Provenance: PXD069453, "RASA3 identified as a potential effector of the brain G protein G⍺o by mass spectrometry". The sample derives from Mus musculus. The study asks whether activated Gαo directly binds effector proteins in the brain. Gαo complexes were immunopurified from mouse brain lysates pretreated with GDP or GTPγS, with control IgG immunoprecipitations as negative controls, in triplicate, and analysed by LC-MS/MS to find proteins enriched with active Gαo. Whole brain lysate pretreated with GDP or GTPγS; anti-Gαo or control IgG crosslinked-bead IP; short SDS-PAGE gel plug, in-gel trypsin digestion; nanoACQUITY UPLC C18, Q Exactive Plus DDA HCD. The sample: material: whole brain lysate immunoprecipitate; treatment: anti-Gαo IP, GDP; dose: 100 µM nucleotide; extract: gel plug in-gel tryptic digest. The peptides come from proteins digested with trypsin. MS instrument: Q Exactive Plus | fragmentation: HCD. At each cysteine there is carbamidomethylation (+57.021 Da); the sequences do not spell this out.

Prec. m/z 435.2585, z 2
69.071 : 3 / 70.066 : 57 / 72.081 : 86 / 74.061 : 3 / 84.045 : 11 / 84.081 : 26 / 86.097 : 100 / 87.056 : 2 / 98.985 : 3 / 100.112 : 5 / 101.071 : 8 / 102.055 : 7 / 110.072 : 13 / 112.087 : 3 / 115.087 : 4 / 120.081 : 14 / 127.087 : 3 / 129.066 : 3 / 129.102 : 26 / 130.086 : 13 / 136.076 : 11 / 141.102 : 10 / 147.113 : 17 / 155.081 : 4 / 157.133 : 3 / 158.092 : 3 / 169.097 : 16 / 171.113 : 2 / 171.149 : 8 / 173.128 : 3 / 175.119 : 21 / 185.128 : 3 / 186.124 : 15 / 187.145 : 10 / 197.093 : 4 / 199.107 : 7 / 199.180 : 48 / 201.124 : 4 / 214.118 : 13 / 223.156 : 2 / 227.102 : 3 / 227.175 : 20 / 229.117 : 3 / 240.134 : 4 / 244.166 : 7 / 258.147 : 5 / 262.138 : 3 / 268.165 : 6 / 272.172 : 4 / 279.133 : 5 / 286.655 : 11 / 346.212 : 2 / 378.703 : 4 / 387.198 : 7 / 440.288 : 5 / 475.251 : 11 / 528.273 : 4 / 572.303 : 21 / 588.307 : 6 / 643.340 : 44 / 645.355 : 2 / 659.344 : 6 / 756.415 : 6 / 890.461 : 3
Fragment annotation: 147.113 -> y1 +K, 475.251 -> y4 +AEQ, 572.303 -> y5 +P, 286.655 -> y5²⁺, 643.340 -> y6 +A, 227.175 -> b2 +II, 129.102 -> y1-H2O, 130.086 -> y1-NH3, 258.147 -> y2-NH3, 199.180 -> a2, 141.102 -> int. AP-CO, 157.133 -> int. IA-CO, 169.097 -> int. AP, 185.128 -> int. IA, 240.134 -> int. APA, 70.066 -> imm. P, 84.045 -> imm. E-H2O, 84.081 -> imm. K-NH3, 86.097 -> imm. L/I, 101.071 -> imm. Q, 102.055 -> imm. E
Putative IDs:
1. IIAPAEQK 0.99
Monoisotopic mass: 868.5018 Da | Error: +0.7 ppm | Bonds covered: 4 of 7 | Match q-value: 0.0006 | Protein: Cytoplasmic dynein 2 heavy chain 1 (Dync2h1, Q45VK7) | Location: 391-398 | Taxon: Mus musculus